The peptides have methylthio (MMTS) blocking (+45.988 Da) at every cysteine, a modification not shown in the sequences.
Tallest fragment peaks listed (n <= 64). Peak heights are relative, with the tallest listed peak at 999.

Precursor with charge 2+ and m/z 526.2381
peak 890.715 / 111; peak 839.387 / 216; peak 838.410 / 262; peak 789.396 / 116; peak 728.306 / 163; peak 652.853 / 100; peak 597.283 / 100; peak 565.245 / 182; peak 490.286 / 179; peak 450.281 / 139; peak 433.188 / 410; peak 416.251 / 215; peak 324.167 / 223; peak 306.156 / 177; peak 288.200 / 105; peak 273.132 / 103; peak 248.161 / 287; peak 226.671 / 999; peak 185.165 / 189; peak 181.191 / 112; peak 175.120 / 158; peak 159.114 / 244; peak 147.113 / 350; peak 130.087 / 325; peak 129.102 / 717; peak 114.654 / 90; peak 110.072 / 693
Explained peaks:
Imm-H	110.072
y1-H2O	129.102
y1-NH3	130.087
y1	147.113
a2	159.114
y2	248.161
b3-H2O	306.156
b3	324.167
y4	416.251
y7^2	433.188
y5	565.245
y6	728.306
Candidate: SVHYCPATK (secure)
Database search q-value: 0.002
Protein match: DNA replication licensing factor MCM3 (MCM3, P25205)
Species: Homo sapiens
Precursor neutral mass: 1050.462 Da

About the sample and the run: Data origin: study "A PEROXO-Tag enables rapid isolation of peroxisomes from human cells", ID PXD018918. The sample material stems from Homo sapiens. The sample: strain: HEK293T; material: whole-cell lysate; extract: none (whole-cell digest); pool: Control-PEROXO and HA-PEROXO cells combined, high pH fractionated. Proteolysis was carried out with trypsin. The peptides were measured on Q Exactive HF-X.